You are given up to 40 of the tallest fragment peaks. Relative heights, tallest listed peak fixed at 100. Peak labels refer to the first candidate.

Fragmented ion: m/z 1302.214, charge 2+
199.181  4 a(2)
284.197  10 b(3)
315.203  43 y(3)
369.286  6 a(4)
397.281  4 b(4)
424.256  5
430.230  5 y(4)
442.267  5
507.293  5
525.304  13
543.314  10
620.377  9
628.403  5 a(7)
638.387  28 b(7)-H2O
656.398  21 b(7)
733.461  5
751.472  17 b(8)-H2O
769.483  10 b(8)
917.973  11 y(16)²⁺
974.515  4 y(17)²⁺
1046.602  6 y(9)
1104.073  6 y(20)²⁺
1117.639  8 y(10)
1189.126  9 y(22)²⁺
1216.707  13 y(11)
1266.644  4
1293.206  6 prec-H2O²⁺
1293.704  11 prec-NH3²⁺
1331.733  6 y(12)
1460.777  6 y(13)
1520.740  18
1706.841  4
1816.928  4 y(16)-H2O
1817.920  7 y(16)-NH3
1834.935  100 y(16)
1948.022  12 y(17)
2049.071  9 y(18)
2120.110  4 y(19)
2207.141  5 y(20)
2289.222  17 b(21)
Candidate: LIGLSATLPNYEDVATFLRVDPAK
Confidence: 99%
PTMs: none; Theoretical neutral mass: 2602.4007 Da; Intensity explained: 84%; Bond coverage: 14 of 23; Organism: Homo sapiens; Residues whose order the peaks leave open: P9-Y11, T16-V20, P22-K24

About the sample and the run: The sample was obtained from Homo sapiens. Conditions of this sample: strain: HEK293T; material: cells; treatment: control immunoprecipitation. Protease: trypsin. Fragmentation: HCD.